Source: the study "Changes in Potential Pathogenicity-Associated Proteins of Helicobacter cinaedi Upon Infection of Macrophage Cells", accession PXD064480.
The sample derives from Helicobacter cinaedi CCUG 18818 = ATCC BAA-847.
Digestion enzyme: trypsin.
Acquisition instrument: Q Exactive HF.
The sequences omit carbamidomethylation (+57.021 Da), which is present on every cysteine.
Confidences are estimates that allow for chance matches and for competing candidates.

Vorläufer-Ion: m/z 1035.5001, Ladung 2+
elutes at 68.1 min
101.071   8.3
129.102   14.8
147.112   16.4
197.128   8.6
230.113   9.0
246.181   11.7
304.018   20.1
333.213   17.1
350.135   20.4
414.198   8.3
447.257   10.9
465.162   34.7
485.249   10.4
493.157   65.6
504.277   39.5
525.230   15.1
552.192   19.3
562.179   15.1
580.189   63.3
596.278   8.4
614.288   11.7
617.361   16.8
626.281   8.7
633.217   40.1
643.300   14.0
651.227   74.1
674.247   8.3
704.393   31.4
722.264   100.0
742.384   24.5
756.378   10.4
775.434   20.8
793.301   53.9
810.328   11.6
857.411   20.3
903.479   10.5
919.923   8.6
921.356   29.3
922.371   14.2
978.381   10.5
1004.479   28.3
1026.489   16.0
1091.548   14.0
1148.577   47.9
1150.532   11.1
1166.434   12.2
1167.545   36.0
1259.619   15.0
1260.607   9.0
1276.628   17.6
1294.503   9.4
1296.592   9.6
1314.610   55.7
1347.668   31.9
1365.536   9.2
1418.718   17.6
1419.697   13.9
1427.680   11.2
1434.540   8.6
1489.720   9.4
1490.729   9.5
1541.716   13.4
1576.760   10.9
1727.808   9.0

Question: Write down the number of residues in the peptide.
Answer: A total of 17 residues.

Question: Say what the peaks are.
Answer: 147.11 y1 | 485.25 y4 | 614.29 y5 | 742.38 y6 | 857.41 y7 | 1004.48 y8 | 1167.55 y9 | 1314.61 y10 | 1427.68 y11 | 1541.72 y12 | 1727.81 y14 | 643.30 b6 | 756.38 b7 | 129.10 y1-H2O | 596.28 y5-H2O | 1150.53 y9-NH3 | 1296.59 y10-H2O | 919.92 y15-NH3 2+ | 197.13 b2-H2O | 626.28 b6-NH3 | 1026.49 parent-H2O 2+ | 414.20 internal GENI | 101.07 Imm-Q

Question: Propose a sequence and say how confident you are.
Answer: LTQGENIFYFDKENSHK
Match probability: 0.99

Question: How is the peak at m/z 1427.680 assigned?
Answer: It is y11 at m/z 1427.680: the last 11 residues (IFYFDKENSHK), charge 1+.

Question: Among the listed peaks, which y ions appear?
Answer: y1, y4, y5, y6, y7, y8, y9, y10, y11, y12 and y14.

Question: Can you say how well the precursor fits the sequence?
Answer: The error is +0.1 ppm, given a calculated m/z of 1035.5000.

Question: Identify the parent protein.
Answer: HP0268 domain-containing protein (HCBAA847_2131, A0AAI8MKS3), residues 30 to 46.